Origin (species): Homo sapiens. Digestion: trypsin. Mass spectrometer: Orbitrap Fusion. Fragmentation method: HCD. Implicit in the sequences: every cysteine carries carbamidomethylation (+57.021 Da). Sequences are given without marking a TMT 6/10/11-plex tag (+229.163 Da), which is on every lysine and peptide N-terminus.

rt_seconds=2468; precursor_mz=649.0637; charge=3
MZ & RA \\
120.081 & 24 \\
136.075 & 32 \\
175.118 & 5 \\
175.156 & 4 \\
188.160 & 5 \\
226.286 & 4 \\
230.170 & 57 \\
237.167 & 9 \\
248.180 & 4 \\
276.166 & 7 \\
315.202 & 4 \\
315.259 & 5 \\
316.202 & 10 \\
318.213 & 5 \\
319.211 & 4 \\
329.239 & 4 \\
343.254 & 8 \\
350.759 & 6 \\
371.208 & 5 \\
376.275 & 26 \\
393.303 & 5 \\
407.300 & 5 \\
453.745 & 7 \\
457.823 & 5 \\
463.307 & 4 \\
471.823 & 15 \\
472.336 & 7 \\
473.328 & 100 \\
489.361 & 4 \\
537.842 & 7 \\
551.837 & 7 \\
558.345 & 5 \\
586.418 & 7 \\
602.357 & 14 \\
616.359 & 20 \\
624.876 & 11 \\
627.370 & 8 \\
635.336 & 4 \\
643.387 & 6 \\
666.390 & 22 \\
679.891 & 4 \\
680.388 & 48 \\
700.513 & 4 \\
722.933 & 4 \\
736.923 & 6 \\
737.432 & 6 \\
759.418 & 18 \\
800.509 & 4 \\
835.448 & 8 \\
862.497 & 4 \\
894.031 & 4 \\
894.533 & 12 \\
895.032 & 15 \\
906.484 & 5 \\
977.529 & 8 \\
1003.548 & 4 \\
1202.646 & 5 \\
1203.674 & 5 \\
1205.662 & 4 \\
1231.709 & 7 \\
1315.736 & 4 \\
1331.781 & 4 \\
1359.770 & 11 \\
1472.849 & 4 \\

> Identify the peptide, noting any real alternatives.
{"IKLECEQIPK": "99%"}

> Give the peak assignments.
473.33 [y2] | 230.17 [tag ion] | 680.39 [b7++] | 376.28 [y1] | 616.36 [b6++] | 471.82 [b4++] | 1359.77 [b7] | 237.17 [y2++] | 343.25 [b1] | 551.84 [b5++] | 1231.71 [b6] | 586.42 [y3] | 737.43 [b8++ M+1] | 643.39 [precursor-NH3+++] | 736.92 [b8++] | 350.76 [b2++] | 407.30 [b3++] | 315.26 [a1] | 1472.85 [b8] | 700.51 [b2] | 1003.55 [y6] | 463.31 [b4-NH3++] | 1331.78 [a7]